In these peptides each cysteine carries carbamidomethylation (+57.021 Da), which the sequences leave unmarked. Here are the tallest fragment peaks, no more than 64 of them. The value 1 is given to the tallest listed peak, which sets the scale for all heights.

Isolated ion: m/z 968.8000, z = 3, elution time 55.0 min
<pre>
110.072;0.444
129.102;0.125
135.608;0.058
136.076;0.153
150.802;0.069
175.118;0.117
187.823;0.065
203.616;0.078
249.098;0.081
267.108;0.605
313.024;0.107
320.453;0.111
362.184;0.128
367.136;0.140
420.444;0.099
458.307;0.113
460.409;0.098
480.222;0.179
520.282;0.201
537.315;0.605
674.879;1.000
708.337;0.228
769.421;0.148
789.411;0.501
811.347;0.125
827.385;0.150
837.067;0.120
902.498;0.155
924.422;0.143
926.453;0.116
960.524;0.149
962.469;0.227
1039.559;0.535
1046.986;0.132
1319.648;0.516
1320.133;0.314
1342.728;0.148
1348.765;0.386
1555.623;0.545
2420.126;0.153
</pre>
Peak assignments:
175.118 y(1)+
458.307 y(4)+
789.411 y(7)+
902.498 y(8)+
1039.559 y(9)+
520.282 y(9)++
1348.765 y(12)+
674.879 y(12)++
267.108 b(2)+
811.347 b(7)+
1555.623 b(13)+
249.098 b(2)-H2O+
362.184 b(3)-H2O+
924.422 b(16)-NH3++
962.469 prec-H2O+++
110.072 imm. H
Candidates, best first:
* HELNTSEIEEEEDPLVHLSEDVIAR picked at isotope +1: strong
Mods: none | Calculated mass: 2902.3832 Da | Share of listed intensity explained: 57% | Source protein: E3 ubiquitin-protein ligase UBR2 (UBR2, Q8IWV8) | Residues whose order the peaks leave open: H1-E2, L3-E7, I8-D13, P14-V16, S19-D21, V22-A24

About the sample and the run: Organism(s): Homo sapiens. Protease for the digest: trypsin. The fragmentation method was HCD.